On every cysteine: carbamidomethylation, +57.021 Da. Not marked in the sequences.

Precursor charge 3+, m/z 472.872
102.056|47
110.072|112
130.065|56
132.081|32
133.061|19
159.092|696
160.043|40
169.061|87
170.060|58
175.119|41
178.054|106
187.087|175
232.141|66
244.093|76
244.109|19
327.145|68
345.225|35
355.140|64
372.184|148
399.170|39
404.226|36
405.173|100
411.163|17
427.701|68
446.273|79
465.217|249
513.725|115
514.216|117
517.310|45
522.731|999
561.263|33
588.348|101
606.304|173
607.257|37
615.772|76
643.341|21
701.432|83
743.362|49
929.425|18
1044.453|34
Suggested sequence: EGWN(deam)GEHCTIGR (high, 99%)
Modifications: deamidation on N4; Monoisotopic mass: 1415.5888 Da; Matched intensity: 75%; Cleavages seen: 9 of 11; Species: Homo sapiens; Neutral mass: 1415.594 Da; Residues whose order the peaks leave open: E1-G2, G5-E6
Annotation: 102.06 (a(1)+) | 110.07 (imm H) | 159.09 (imm W) | 169.06 (b(2)-H2O+) | 175.12 (y(1)+) | 232.14 (y(2)+) | 244.11 (internal GW) | 345.23 (y(3)+) | 355.14 (b(3)-H2O+) | 372.18 (y(6)++) | 427.70 (y(7)-H2O++) | 446.27 (y(4)+) | 465.22 (y(8)++) | 513.73 (y(9)-H2O++) | 514.22 (y(9)-NH3++) | 522.73 (y(9)++) | 606.30 (y(5)+) | 607.26 (y(10)-NH3++) | 615.77 (y(10)++) | 743.36 (y(6)+) | 929.43 (y(8)+) | 1044.45 (y(9)+)

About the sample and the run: Derived from Homo sapiens. Conditions of this sample: strain: U2OS; material: cells; method: Q Exactive HF; fraction: F1. The proteins were cleaved with trypsin. Fragmentation used: HCD.